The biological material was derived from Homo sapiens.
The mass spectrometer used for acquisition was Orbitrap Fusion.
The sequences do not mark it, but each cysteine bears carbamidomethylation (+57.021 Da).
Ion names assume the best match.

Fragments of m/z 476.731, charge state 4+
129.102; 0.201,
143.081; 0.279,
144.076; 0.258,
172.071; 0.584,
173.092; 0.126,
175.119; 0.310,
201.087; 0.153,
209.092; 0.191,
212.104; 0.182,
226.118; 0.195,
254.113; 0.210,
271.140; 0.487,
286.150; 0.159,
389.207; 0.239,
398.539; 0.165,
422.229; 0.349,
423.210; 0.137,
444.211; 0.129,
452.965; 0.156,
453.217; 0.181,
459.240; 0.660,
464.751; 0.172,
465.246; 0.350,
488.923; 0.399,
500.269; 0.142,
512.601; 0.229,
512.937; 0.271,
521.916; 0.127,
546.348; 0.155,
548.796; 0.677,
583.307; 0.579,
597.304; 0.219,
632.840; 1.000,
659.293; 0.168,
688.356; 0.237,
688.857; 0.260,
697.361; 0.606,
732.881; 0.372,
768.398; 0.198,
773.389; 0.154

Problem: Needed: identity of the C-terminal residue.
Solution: Arginine, symbol R.

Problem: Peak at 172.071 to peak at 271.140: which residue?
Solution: They sit 99.069 apart, and that matches valine (V) (residue mass 99.068).

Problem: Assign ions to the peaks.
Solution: 175.119 -> y1, 464.751 -> y7++, 500.269 -> y8++, 548.796 -> y9++, 172.071 -> b2, 271.140 -> b3, 583.307 -> y10-H3PO4++, 632.840 -> y11-H3PO4++, 697.361 -> y12-H3PO4++, 732.881 -> y13-H3PO4++, 768.398 -> y14-H3PO4++, 254.113 -> b3-NH3, 144.076 -> a2, 143.081 -> int AA, 173.092 -> int AE-CO, 201.087 -> int AE, 212.104 -> int NP

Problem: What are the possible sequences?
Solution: NGVAAEVS[Phospho]PAKEENPRR
Match confidence: 99%

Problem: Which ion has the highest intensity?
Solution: Identity of m/z 632.840: y11-H3PO4++ - the last 11 residues (VSPAKEENPRR), charge 2+ after loss of phosphoric acid.

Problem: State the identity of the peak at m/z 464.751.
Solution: At m/z 464.751: y7++, corresponding to the last 7 residues (KEENPRR), charge 2+.

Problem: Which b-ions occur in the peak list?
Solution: b2 and b3.